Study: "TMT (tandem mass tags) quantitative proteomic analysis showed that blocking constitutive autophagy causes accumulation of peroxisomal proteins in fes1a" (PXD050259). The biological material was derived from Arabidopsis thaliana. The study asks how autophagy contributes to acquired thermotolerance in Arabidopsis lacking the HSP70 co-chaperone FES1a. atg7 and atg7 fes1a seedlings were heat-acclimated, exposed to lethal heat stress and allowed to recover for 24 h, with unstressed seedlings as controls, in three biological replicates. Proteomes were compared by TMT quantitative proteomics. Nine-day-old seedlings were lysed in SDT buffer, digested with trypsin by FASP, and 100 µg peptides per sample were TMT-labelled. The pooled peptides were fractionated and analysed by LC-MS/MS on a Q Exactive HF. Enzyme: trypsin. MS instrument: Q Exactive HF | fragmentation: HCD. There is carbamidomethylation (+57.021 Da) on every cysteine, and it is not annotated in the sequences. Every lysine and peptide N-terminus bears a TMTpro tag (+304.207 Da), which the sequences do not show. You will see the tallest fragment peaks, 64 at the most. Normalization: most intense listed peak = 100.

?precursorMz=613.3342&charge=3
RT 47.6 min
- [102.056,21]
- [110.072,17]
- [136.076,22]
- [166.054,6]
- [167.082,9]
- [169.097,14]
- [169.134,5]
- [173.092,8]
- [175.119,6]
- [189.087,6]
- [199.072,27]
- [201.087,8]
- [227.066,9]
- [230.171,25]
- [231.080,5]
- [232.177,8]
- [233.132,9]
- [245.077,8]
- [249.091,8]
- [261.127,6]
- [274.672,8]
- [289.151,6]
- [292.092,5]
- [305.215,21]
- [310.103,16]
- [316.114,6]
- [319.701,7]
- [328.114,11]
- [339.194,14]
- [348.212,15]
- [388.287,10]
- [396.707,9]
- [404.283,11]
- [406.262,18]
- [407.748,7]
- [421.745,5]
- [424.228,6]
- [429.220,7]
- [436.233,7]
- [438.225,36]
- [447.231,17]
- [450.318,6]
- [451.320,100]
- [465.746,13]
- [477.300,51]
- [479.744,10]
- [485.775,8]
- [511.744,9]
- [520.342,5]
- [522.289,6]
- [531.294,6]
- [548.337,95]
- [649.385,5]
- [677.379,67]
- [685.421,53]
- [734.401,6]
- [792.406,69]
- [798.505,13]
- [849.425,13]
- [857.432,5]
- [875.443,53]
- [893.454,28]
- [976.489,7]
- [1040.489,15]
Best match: TAAEDTM[Oxidation]LAYK (0.50); else TAAEDTM[Oxidation]IAYK (0.50)
Observed mass: 1836.981 Da
Labelled peaks (first sequence):
m/z 451.320: y1 +K
m/z 685.421: y3 +AY
m/z 798.505: y4 +L
m/z 406.262: b1 +T
m/z 477.300: b2 +A
m/z 548.337: b3 +A
m/z 677.379: b4 +E
m/z 792.406: b5 +D
m/z 893.454: b6 +T
m/z 1040.489: b7 +M[Oxidation]
m/z 875.443: b6-H2O
m/z 976.489: b7-CH4SO
m/z 520.342: a3
m/z 649.385: a4
m/z 173.092: int AE-CO
m/z 201.087: int AE
m/z 227.066: int ED-H2O
m/z 231.080: int TM[Oxidation]-H2O
m/z 233.132: int M[Oxidation]L-CO
m/z 245.077: int ED
m/z 249.091: int TM[Oxidation]
m/z 261.127: int M[Oxidation]L
m/z 316.114: int AED
m/z 102.056: E immonium
m/z 136.076: Y immonium
m/z 305.215: tag ion